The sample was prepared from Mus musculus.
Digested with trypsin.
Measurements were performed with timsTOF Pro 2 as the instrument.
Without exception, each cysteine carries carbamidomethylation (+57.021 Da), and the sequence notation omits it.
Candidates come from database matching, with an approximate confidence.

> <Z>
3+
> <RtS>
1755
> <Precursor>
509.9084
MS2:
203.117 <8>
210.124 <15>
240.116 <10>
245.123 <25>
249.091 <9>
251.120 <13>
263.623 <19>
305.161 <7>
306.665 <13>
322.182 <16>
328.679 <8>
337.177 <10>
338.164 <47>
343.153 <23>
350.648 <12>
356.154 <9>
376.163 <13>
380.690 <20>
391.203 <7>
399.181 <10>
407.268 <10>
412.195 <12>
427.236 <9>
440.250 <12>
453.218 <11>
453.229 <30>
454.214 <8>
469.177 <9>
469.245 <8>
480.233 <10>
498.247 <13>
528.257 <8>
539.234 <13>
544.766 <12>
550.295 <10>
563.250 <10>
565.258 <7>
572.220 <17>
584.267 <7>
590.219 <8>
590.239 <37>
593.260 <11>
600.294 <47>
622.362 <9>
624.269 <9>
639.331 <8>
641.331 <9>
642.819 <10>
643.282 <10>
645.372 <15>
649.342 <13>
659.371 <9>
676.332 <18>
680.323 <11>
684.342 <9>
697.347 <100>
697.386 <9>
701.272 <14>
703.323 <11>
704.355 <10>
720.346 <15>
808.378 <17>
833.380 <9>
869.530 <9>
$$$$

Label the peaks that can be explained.
y5	697.347
y4	600.294
b5	590.239
y3	453.229
y6-NH3	808.378
y2	322.182
y5-NH3	680.323
b6	703.323
y2-NH3	305.161

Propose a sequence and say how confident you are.
FGHTM(+15.99)LQPFMFR
Estimated confidence: secure, 99%

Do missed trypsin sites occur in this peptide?
None.

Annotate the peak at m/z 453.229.
Ion: y3. m/z: 453.229. Corresponds to the last 3 residues (MFR), charge 1+.

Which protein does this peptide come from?
Eosinophil peroxidase (Epx, P49290), residues 473 to 484.